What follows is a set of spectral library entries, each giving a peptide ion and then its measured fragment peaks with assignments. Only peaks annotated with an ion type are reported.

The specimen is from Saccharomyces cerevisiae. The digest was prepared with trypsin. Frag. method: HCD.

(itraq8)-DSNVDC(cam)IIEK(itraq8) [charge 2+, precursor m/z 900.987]
#1 peak_mz:1350.64, ab:0.086, assignment:b9
#2 peak_mz:1221.61, ab:0.270, assignment:b8
#3 peak_mz:1108.53, ab:0.500, assignment:b7
#4 peak_mz:1081.59, ab:0.190, assignment:y6
#5 peak_mz:1080.53, ab:0.214, assignment:a7
#6 peak_mz:995.44, ab:1.000, assignment:b6
#7 peak_mz:978.41, ab:0.111, assignment:b6-NH3
#8 peak_mz:967.45, ab:0.582, assignment:a6
#9 peak_mz:966.56, ab:0.199, assignment:y5
#10 peak_mz:835.41, ab:0.868, assignment:b5
#11 peak_mz:818.38, ab:0.092, assignment:b5-NH3
#12 peak_mz:720.38, ab:0.469, assignment:b4
#13 peak_mz:693.45, ab:0.567, assignment:y3
#14 peak_mz:692.39, ab:0.311, assignment:a4
#15 peak_mz:621.32, ab:0.944, assignment:b3
#16 peak_mz:593.32, ab:0.195, assignment:a3
#17 peak_mz:580.36, ab:0.633, assignment:y2
#18 peak_mz:562.35, ab:0.142, assignment:y2-H2O
#19 peak_mz:507.27, ab:0.192, assignment:b2
#20 peak_mz:479.28, ab:0.122, assignment:a2
#21 peak_mz:451.32, ab:0.871, assignment:y1
#22 peak_mz:433.31, ab:0.210, assignment:y1-H2O
#23 peak_mz:420.24, ab:0.719, assignment:b1
#24 peak_mz:305.21, ab:0.444, assignment:whole tag
#25 peak_mz:276.06, ab:0.112, assignment:int(DC(cam))
#26 peak_mz:274.12, ab:0.114, assignment:int(C(cam)I)
#27 peak_mz:246.13, ab:0.131, assignment:int(C(cam)I-CO)
#28 peak_mz:202.08, ab:0.136, assignment:int(SN)
P(correct): 99%

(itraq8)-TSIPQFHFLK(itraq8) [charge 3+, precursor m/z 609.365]
#1 peak_mz:831.49, ab:0.304, assignment:b5
#2 peak_mz:711.47, ab:0.208, assignment:y3
#3 peak_mz:657.31, ab:0.117, assignment:int(PQFHF)
#4 peak_mz:606.38, ab:1.000, assignment:b3
#5 peak_mz:588.37, ab:0.177, assignment:b3-H2O
#6 peak_mz:578.38, ab:0.181, assignment:a3
#7 peak_mz:564.40, ab:0.245, assignment:y2
#8 peak_mz:493.29, ab:0.593, assignment:b2
#9 peak_mz:475.28, ab:0.222, assignment:b2-H2O
#10 peak_mz:451.32, ab:0.324, assignment:y1
#11 peak_mz:432.20, ab:0.128, assignment:int(FHF)
#12 peak_mz:406.26, ab:0.186, assignment:b1
#13 peak_mz:373.19, ab:0.107, assignment:int(PQF)
#14 peak_mz:305.21, ab:0.221, assignment:whole tag
P(correct): 99%

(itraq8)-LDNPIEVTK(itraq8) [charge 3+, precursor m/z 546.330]
#1 peak_mz:857.51, ab:0.011, assignment:b5
#2 peak_mz:780.48, ab:0.055, assignment:y4
#3 peak_mz:762.47, ab:0.019, assignment:y4-H2O
#4 peak_mz:744.42, ab:0.017, assignment:b4
#5 peak_mz:651.44, ab:0.054, assignment:y3
#6 peak_mz:647.37, ab:1.000, assignment:b3
#7 peak_mz:630.34, ab:0.024, assignment:b3-NH3
#8 peak_mz:629.36, ab:0.011, assignment:b3-H2O
#9 peak_mz:619.37, ab:0.111, assignment:a3
#10 peak_mz:552.37, ab:0.154, assignment:y2
#11 peak_mz:533.33, ab:0.330, assignment:b2
#12 peak_mz:451.32, ab:0.130, assignment:y1
#13 peak_mz:418.30, ab:0.104, assignment:b1
#14 peak_mz:390.30, ab:0.031, assignment:a1
#15 peak_mz:340.19, ab:0.012, assignment:int(PIE)
#16 peak_mz:305.21, ab:0.068, assignment:whole tag
#17 peak_mz:230.08, ab:0.015, assignment:int(DN)
#18 peak_mz:211.14, ab:0.019, assignment:int(PI)
#19 peak_mz:201.12, ab:0.026, assignment:int(VT)
#20 peak_mz:183.15, ab:0.096, assignment:int(PI-CO)
#21 peak_mz:183.11, ab:0.023, assignment:int(VT-H2O)
P(correct): 99%